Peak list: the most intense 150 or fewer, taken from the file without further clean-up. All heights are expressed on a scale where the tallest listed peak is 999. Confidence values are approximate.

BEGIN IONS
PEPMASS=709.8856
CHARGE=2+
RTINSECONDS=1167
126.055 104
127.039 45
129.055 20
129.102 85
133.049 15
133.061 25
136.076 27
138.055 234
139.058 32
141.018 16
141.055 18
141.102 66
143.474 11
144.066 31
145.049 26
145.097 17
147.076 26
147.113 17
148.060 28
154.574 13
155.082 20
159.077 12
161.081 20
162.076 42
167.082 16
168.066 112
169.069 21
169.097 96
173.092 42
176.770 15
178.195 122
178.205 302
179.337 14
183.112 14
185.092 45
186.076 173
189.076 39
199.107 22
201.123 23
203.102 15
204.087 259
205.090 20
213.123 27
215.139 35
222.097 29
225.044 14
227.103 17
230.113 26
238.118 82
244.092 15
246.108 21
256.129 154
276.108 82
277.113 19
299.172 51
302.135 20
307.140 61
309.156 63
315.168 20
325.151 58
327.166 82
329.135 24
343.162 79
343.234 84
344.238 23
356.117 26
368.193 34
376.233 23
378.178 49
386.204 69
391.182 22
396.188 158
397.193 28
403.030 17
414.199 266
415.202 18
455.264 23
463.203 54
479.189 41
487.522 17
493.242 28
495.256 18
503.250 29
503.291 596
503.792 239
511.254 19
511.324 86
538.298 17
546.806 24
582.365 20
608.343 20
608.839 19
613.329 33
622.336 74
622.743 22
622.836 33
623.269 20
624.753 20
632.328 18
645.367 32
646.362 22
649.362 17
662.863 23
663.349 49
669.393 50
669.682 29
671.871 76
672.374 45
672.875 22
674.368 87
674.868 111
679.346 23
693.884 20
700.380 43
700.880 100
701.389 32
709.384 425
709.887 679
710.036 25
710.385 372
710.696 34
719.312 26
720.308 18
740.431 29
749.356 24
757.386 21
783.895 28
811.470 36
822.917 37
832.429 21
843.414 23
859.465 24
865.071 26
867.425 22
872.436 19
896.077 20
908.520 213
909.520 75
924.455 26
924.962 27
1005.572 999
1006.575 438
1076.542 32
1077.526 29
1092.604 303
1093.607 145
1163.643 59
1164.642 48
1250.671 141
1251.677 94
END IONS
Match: APSASPPAASAPAPVK
Est. probability: 99%
Formula: C63H103N17O20 | Monoisotopic mass: 1417.7565 Da | Precursor error: +0.1 ppm | Cleavages seen: 13 of 15 | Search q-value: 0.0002 | Organism: Physcomitrium patens
Peak labels: {"1005.572": "y11", "709.887": "p 2+", "503.291": "y11 2+", "1006.575": "y11 isotope", "710.385": "p 2+ isotope", "1092.604": "y12", "414.199": "b5", "503.792": "y11 2+ isotope", "908.520": "y10", "396.188": "b5-H2O", "256.129": "b3", "1093.607": "y12 isotope", "1250.671": "y14", "674.868": "y15 2+ isotope", "700.880": "p-H2O 2+", "169.097": "b2", "1251.677": "y14 isotope", "674.368": "y15 2+", "511.324": "y5", "129.102": "y1-H2O", "343.234": "y3", "238.118": "b3-H2O", "327.166": "b4", "343.162": "int PSAS", "909.520": "y10 isotope", "386.204": "a5", "141.102": "a2", "309.156": "b4-H2O", "1163.643": "y13", "299.172": "a4", "669.393": "y7", "1164.642": "y13 isotope", "185.092": "int PS", "811.470": "y9", "1076.542": "b13", "740.431": "y8", "397.193": "b5-H2O isotope", "493.242": "b6-H2O", "230.113": "int AAS", "546.806": "y12 2+", "679.346": "b8", "344.238": "y3 isotope", "246.108": "int SAS", "582.365": "y6", "511.254": "b6", "415.202": "b5 isotope", "495.256": "int PPAASA", "147.113": "y1", "538.298": "y12-NH3 2+", "167.082": "int PS-H2O", "159.077": "int SA"}

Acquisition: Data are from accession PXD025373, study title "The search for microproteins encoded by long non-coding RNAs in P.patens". Taxon: Physcomitrium patens. Sample conditions: material: gametophore; extract: endogenous peptides. No protease was added before measurement. Setup: Q Exactive HF, HCD.